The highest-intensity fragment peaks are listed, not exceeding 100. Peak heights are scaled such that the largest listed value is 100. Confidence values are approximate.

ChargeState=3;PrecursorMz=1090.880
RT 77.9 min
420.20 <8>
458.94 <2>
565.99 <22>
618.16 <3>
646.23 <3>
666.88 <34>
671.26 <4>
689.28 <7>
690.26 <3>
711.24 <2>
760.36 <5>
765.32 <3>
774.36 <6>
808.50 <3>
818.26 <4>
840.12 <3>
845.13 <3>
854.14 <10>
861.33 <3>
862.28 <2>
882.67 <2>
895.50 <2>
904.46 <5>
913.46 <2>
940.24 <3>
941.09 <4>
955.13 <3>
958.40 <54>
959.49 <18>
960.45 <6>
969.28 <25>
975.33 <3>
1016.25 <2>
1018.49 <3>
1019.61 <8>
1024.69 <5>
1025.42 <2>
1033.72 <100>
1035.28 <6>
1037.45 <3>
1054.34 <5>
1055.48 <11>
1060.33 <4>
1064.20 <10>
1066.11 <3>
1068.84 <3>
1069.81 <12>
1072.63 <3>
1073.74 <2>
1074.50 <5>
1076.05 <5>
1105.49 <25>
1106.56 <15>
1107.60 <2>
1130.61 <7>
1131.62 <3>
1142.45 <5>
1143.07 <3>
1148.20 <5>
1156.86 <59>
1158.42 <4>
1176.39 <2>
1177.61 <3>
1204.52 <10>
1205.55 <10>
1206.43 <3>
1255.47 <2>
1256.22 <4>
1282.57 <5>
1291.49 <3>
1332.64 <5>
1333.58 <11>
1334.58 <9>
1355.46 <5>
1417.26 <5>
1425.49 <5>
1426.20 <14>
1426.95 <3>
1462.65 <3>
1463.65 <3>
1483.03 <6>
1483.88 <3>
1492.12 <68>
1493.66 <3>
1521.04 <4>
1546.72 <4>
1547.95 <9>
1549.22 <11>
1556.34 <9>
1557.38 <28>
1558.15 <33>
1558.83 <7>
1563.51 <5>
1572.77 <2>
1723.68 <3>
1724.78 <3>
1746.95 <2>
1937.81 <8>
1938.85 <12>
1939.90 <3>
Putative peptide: (tmtpro)-DLLNRVDSDTLC(cam)TEEVFPTAGAGTDLR picked at isotope +1 [0.55]; (tmtpro)-DLLN(deam)RVDSDTLC(cam)TEEVFPTAGAGTDLR [0.30]; something else [0.15]
From protein: NADH-ubiquinone oxidoreductase 75 kDa subunit, mitochondrial (NDUFS1, P28331) | Precursor neutral mass: 3269.618 Da (M+1 peak)
Labelled peaks (first sequence): 689.28 y7; 861.33 y9; 958.40 y10; 1105.49 y11; 1204.52 y12; 1333.58 y13; 1462.65 y14; 1723.68 y16; 1937.81 y18; 1177.61 y22++; 1426.20 y26++; 420.20 b1; 646.23 b3; 1130.61 b7; 565.99 b7++; 1332.64 b9; 666.88 b9++; 1546.72 b11; 854.14 b12++; 904.46 b13++; 1033.72 b15++; 1156.86 b17++; 1492.12 b25++; 1547.95 b26++; 671.26 y7-H2O; 969.28 b14++ or y18++; 690.26 y7 M+1; 959.49 y10 M+1; 1106.56 y11 M+1; 1131.62 b7 M+1; 1334.58 y13 M+1; 1463.65 y14 M+1; 1724.78 y16 M+1; 1938.85 y18 M+1

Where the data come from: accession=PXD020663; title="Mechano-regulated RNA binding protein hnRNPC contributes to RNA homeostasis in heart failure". Taxon: Homo sapiens. Proteins were subjected to digestion with trypsin. Note that the data were acquired on Orbitrap Fusion Lumos with CID fragmentation. MS2 resolution: low (0.5 m/z tolerance).